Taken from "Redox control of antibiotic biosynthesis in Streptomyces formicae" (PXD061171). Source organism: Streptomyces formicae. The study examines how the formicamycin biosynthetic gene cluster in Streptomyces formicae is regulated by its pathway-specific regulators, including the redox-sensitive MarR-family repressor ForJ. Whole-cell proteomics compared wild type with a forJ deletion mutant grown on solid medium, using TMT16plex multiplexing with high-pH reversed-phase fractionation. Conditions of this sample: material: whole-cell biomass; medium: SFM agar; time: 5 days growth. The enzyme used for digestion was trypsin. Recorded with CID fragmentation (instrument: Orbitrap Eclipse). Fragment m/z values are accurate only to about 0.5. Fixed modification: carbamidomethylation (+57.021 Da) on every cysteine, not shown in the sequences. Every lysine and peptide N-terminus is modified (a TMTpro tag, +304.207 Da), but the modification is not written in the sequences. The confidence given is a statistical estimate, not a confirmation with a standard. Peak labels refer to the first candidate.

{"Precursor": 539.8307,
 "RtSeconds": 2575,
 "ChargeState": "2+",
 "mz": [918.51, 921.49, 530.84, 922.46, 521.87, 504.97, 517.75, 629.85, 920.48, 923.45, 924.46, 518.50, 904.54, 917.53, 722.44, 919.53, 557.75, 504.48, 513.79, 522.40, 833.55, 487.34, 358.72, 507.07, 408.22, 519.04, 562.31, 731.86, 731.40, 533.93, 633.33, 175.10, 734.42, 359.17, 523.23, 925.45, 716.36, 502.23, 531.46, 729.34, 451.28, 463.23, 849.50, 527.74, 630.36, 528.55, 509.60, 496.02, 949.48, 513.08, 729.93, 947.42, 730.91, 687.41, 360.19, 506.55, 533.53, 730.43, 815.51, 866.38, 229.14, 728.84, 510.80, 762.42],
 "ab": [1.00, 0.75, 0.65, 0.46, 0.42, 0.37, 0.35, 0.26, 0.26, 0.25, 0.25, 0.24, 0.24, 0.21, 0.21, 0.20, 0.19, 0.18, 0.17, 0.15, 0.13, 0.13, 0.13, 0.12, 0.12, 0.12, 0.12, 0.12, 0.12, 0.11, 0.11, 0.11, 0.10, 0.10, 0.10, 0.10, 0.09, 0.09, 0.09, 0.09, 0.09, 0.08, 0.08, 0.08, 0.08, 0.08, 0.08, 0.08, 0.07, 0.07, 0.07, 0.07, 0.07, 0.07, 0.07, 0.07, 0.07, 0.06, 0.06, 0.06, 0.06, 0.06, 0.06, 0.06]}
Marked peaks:
175.10  y1
229.14  y2-NH3
463.23  b2
530.84  p-H2O²⁺
562.31  b3
633.33  b4
687.41  y7
716.36  b5-H2O
734.42  b5
815.51  b6-H2O
833.55  b6
904.54  b7
Sequence: SAVATVAR
Probability correct: 0.99
Calculated monoisotopic mass: 1077.6467 Da
Error: +0.1 ppm
Bonds covered: 7 of 7
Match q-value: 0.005
Species: Streptomyces formicae
Stretches of unproven order: none